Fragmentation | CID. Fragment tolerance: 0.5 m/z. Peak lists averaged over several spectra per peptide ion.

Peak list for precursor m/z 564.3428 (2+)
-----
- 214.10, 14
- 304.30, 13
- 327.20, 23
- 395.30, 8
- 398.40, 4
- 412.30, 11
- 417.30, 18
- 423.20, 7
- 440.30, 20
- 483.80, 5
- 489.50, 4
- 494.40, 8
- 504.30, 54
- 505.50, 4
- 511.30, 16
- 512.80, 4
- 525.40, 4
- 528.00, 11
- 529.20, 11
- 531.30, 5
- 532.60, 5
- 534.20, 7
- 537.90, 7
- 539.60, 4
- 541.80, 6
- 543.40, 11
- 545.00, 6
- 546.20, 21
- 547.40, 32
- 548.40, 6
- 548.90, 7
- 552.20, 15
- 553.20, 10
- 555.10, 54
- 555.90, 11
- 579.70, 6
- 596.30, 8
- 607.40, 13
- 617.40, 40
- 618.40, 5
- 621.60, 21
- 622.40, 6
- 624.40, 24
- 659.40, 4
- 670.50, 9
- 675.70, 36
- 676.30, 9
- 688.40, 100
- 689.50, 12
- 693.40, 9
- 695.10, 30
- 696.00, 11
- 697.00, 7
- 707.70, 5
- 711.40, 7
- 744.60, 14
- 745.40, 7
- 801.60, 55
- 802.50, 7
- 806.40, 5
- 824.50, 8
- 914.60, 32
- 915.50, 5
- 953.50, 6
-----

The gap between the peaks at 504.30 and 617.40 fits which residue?
Gap 113.10: leucine or isoleucine (L/I), residue mass 113.08.

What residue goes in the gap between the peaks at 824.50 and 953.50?
Between the peaks lies a gap of 129.00, matching glutamate (E), for which the residue mass is 129.04.

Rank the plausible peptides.
VNLIALSLER - 0.99

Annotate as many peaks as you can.
304.30 → y2
417.30 → y3
504.30 → y4
617.40 → y5
688.40 → y6
801.60 → y7
914.60 → y8
214.10 → b2
327.20 → b3
440.30 → b4
511.30 → b5
624.40 → b6
711.40 → b7
824.50 → b8
953.50 → b9
423.20 → b4-NH3
494.40 → b5-NH3
607.40 → b6-NH3
693.40 → b7-H2O
412.30 → a4
555.10 → precursor-H2O++
618.40 → y5 13C
689.50 → y6 13C
802.50 → y7 13C
915.50 → y8 13C

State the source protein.
eIF-2-alpha kinase activator gcn1 (gcn1, Q10105), residues 860 to 869.

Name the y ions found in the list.
y2, y3, y4, y5, y6, y7 and y8.

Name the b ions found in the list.
b2, b3, b4, b5, b6, b7, b8 and b9.

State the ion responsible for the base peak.
The ion observed at m/z 688.40 is y6. It represents the last 6 residues (ALSLER), charge 1+.